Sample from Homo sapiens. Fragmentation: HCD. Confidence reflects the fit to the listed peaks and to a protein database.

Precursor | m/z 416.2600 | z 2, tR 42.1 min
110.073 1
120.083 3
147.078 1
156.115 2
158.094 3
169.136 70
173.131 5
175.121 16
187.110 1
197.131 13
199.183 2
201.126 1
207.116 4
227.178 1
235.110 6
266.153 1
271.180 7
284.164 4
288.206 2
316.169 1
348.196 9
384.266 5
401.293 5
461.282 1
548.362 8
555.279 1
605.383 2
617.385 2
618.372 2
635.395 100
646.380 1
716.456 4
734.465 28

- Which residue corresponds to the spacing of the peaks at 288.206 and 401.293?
  Spacing 113.087 -> leucine or isoleucine (L/I), residue mass 113.084.

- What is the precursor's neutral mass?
  Mass (neutral) 830.505 Da, computed as (m/z − 1.00728) × 2.

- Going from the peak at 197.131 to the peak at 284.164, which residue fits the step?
  That is a gap of 87.033, so it matches serine (S) (residue mass 87.032).

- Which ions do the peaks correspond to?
  y1 = 175.121 | y2 = 288.206 | y3 = 401.293 | y4 = 548.362 | y5 = 635.395 | y6 = 734.465 | b2 = 197.131 | b3 = 284.164 | y1-17 = 158.094 | y2-17 = 271.180 | y3-17 = 384.266 | y5-18 = 617.385 | y5-17 = 618.372 | y6-18 = 716.456 | b3-18 = 266.153 | a2 = 169.136 | internal VS = 187.110 | internal LL-28 = 199.183 | internal SF-28 = 207.116 | internal LL = 227.178 | internal SF = 235.110 | internal SFL = 348.196 | internal SFLL = 461.282 | imm F = 120.083

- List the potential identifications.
  PVSFLLR
Confidence: 0.99

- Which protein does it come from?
  Arginase-2, mitochondrial (ARG2, P78540), residues 163 to 169.

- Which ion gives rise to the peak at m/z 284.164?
  Assignment for m/z 284.164: b3, i.e. the first 3 residues (PVS), charge 1+.

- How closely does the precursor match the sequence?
  Against the calculated m/z of 416.2580, the error is +4.8 ppm.